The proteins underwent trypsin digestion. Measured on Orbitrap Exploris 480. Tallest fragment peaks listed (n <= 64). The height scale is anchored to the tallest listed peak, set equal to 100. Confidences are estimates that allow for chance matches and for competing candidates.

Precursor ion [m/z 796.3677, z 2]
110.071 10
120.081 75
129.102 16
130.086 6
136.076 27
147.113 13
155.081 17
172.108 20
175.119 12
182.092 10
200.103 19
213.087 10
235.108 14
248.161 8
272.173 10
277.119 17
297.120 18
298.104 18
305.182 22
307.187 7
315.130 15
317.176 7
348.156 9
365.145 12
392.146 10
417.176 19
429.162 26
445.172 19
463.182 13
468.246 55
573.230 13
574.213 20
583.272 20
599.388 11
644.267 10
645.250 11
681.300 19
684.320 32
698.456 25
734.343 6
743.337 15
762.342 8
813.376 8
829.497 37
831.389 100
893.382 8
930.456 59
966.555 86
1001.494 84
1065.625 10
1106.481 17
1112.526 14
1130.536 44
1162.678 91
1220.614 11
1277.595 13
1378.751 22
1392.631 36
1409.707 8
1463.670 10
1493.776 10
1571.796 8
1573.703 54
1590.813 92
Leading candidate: QADFEAVFTDYGTK (confidence 0.99)
Modified residues: none | Elemental formula: C72H102N16O25 | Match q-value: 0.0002 | Cleavage: one end was not made by the enzyme | Residues whose order the peaks leave open: none
Annotated peaks: y1 +K = 147.113, y2 +T = 248.161, y3 +G = 305.182, y4 +Y = 468.246, y5 +D = 583.272, y6 +T = 684.320, y7 +F = 831.389, y8 +V = 930.456, y9 +A = 1001.494, y10 +E = 1130.536, y11 +F = 1277.595, y12 +D = 1392.631, y13 +A = 1463.670, b2 +QA = 200.103, b3 +D = 315.130, y1-H2O = 129.102, y1-NH3 = 130.086, y7-H2O = 813.376, y10-H2O = 1112.526, b2-H2O = 182.092, b3-H2O = 297.120, b3-NH3 = 298.104, b4-NH3 = 445.172, b5-H2O = 573.230, b5-NH3 = 574.213, b6-H2O = 644.267, b6-NH3 = 645.250, b7-H2O = 743.337, b10-H2O = 1106.481, a2 = 172.108, internal FE = 277.119, internal FEA = 348.156, internal DFE = 392.146, internal ADFE = 463.182, immonium F = 120.081, immonium Y = 136.076